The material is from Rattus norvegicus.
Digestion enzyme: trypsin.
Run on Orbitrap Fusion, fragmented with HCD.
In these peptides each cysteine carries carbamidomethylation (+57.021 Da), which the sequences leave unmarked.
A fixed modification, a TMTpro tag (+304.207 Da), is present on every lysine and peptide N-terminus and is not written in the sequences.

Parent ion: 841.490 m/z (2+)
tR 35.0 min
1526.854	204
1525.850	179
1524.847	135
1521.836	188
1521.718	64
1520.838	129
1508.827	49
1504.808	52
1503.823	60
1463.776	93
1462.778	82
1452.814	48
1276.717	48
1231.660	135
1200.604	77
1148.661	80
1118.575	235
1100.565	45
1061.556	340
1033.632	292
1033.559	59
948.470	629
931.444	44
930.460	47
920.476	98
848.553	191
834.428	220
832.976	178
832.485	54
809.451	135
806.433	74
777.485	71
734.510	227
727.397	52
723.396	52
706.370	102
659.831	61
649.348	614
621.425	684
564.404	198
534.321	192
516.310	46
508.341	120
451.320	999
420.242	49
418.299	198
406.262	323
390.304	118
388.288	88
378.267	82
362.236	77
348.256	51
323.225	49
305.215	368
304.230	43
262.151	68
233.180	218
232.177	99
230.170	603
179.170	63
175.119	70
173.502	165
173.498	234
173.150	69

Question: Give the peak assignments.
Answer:
451.320	y1 +K
564.404	y2 +I
621.425	y3 +G
734.510	y4 +I
848.553	y5 +N
1033.632	y7 +GQ
1148.661	y8 +D
1276.717	y9 +Q
406.262	b1 +T
534.321	b2 +Q
649.348	b3 +D
706.370	b4 +G
834.428	b5 +Q
948.470	b6 +N
1061.556	b7 +I
1118.575	b8 +G
1231.660	b9 +I
516.310	b2-H2O
930.460	b6-H2O
931.444	b6-NH3
1100.565	b8-H2O
378.267	a1
806.433	a5
920.476	a6
1033.559	a7
832.485	parent-H2O^2+
832.976	parent-NH3^2+
305.215	tag ion

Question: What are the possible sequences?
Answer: TQDGQNIGIK (99%)

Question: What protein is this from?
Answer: Neuropilin and tolloid-like protein 2 (Neto2, C6K2K4), residues 29 to 38.

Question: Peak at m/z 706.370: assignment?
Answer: m/z 706.370 corresponds to b4, i.e. the first 4 residues (TQDG), charge 1+.

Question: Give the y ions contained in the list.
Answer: y1, y2, y3, y4, y5, y7, y8 and y9.